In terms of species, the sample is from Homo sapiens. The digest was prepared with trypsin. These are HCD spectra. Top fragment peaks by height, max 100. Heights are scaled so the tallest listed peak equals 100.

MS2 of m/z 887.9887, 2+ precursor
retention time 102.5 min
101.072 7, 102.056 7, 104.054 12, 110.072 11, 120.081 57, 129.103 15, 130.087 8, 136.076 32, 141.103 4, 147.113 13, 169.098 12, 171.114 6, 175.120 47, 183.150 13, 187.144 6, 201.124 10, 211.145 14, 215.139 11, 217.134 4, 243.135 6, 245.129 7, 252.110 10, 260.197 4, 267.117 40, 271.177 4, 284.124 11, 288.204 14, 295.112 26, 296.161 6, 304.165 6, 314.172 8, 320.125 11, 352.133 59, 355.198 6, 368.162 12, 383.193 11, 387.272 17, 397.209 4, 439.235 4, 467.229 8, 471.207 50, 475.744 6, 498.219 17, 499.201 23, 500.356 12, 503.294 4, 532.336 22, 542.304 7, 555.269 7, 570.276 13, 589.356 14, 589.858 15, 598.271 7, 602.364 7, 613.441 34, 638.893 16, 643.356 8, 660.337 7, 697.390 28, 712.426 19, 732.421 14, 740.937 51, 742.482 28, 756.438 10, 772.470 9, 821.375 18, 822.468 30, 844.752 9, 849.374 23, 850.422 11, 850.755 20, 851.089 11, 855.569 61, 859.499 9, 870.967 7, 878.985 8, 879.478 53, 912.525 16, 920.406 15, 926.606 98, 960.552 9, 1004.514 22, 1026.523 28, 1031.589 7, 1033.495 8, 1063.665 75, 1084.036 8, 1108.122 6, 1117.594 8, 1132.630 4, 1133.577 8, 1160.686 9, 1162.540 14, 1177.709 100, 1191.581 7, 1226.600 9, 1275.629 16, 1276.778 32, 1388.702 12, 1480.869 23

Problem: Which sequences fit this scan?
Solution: MYGFVNHALELLVIR [99%]

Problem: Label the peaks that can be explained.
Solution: 1177.709 is y10, 926.606 is y8, 1063.665 is y9, 855.569 is y7, 352.133 is b3, 120.081 is imm(F), 879.478 is p-NH3 2+, 740.937 is y13 2+, 471.207 is a4, 175.120 is y1, 267.117 is a2, 613.441 is y5, 1276.778 is y11, 136.076 is imm(Y), 822.468 is y14 2+, 742.482 is y6, 295.112 is b2, 499.201 is b4, 1480.869 is y13, 849.374 is b7, 532.336 is y9 2+, 712.426 is y12 2+, 821.375 is a7, 387.272 is y3, 1275.629 is b11, 638.893 is y11 2+, 589.858 is y10 2+ M+1, 920.406 is b8, 1162.540 is b10, 732.421 is y13-NH3 2+, 589.356 is y10 2+, 288.204 is y2, 570.276 is a5, 500.356 is y4, 104.054 is imm(M), 368.162 is int(YGF), 1388.702 is b12, 110.072 is imm(H), 215.139 is int(LE-CO), 252.110 is int(NH), 1160.686 is y10-NH3, 467.229 is int(YGFV), 1033.495 is b9, 878.985 is p-H2O 2+, 314.172 is int(ALE), 598.271 is b5, 102.056 is imm(E), 243.135 is int(LE), 296.161 is int(ALE-H2O), 304.165 is int(GFV), 271.177 is y2-NH3